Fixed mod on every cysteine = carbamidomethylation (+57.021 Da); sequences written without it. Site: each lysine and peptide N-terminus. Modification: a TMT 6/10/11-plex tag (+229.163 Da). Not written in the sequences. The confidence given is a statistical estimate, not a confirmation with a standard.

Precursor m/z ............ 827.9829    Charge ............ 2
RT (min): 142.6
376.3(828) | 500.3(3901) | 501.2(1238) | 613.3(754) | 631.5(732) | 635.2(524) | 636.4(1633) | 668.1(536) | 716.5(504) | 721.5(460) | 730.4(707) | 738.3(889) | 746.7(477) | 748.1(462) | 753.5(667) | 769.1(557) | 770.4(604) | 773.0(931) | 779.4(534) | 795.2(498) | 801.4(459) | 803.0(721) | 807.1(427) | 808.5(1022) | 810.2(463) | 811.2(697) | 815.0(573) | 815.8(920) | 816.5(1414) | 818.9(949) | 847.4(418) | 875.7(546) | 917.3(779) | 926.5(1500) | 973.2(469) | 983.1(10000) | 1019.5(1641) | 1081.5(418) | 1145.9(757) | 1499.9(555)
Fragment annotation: 376.3 -> y1 +K; 636.4 -> y3 +FL; 808.5 -> y5 +GD; 635.2 -> b5; 847.4 -> b7 +IV; 1019.5 -> b9 +GD; 730.4 -> b6-H2O; 818.9 -> prec-H2O 2+
Possible identities:
  GGFGSIVGDFLK - 0.90
Modifications: only the fixed ones
Elemental formula: C72[13C]8H125N15[15N]2O20
Calculated mass: 1653.9496 Da
Explained intensity: 18%
Bonds covered: 4 of 11
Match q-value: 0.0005
Protein's organism: Paratrimastix pyriformis

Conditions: The sample originates from Paratrimastix pyriformis. Recorded for this sample: material: cells; tmt channels: differential centrifugation subcellular fractions (LOPIT). Protease used: trypsin. The fragmentation method was CID, and the measurements were made on Orbitrap Fusion. Fragment masses are of low resolution, good to about 0.5 m/z.